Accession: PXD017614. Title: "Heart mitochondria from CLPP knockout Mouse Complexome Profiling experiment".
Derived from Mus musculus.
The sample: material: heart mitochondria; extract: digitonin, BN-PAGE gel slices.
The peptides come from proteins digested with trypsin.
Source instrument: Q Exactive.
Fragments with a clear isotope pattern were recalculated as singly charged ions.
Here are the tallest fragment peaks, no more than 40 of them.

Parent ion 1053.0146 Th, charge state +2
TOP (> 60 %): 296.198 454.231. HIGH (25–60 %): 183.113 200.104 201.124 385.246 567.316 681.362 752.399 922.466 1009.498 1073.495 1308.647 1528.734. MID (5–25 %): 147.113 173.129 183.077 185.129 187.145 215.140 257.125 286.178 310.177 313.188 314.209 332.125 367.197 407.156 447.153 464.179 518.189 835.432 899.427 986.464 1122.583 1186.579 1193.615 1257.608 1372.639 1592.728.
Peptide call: VTIAQGYDALSSM[Oxidation]ANISGYK
Est. probability: 0.99
Elemental formula: C91H145N23O32S
Calculated monoisotopic mass: 2104.0147 Da
Precursor mass error: -0.0 ppm
Cleavages seen: 17 of 19
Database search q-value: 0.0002
Source protein: NAD(P) transhydrogenase, mitochondrial (Nnt, Q61941)
Taxon: Mus musculus
Measured neutral mass: 2104.015 Da
Identified fragments: 296.198 is b3-18 | 454.231 is y4 | 1009.498 is y10-64 | 1073.495 is y10 | 1528.734 is y15-64 | 201.124 is b2 | 200.104 is int(AQ) | 1308.647 is y13-64 | 681.362 is y6 | 922.466 is y9-64 | 183.113 is b2-18 | 567.316 is y5 | 752.399 is y7 | 385.246 is b4 | 1122.583 is y11-64 | 1186.579 is y11 | 367.197 is y3 | 986.464 is y9 | 286.178 is int(TIA) | 215.140 is int(TI) | 187.145 is int(TI-28) | 1592.728 is y15 | 835.432 is y8-64 | 1372.639 is y13 | 314.209 is b3 | 173.129 is a2 | 147.113 is y1 | 310.177 is y2 | 1193.615 is y12-64 | 185.129 is int(IA) | 899.427 is y8 | 313.188 is int(IAQ) | 257.125 is int(AQG) | 407.156 is int(GYDA) | 464.179 is int(QGYD) | 1257.608 is y12